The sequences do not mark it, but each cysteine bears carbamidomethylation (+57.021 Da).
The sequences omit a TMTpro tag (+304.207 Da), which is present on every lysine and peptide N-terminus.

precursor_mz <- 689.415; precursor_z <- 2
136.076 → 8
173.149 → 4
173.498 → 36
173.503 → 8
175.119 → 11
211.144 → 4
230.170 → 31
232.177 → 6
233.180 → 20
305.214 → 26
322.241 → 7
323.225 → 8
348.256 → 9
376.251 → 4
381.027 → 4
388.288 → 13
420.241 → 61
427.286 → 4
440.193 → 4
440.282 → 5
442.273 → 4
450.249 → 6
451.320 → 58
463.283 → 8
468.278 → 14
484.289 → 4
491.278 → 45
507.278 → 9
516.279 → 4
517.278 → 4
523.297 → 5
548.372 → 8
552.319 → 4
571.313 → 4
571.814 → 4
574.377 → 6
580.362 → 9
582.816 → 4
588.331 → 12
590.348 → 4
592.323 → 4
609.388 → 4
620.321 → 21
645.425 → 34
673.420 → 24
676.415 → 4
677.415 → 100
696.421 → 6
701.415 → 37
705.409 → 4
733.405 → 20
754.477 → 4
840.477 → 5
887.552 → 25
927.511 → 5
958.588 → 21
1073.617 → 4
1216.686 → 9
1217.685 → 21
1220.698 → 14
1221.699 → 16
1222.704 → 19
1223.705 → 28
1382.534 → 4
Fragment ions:
451.32: y1+ +K
580.36: y2+ +E
677.42: y3+ +P
887.55: y5+ +PL
958.59: y6+ +A
420.24: b1+ +D
491.28: b2+ +A
588.33: b3+ +P
701.42: b4+ +L
927.51: b6+ +PE
463.28: a2+
673.42: a4+
211.14: int. PL
305.21: whole tag
First choice: DAPLPEK - favoured / DAPIPEK - outside chance
Leucine and isoleucine cannot be told apart here.
Precursor neutral mass: 1376.815 Da

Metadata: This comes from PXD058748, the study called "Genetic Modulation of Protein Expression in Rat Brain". Sample origin: Rattus norvegicus. Sample conditions: material: whole brain. Digestion was done with trypsin. How were the spectra acquired? On Orbitrap Fusion, using HCD.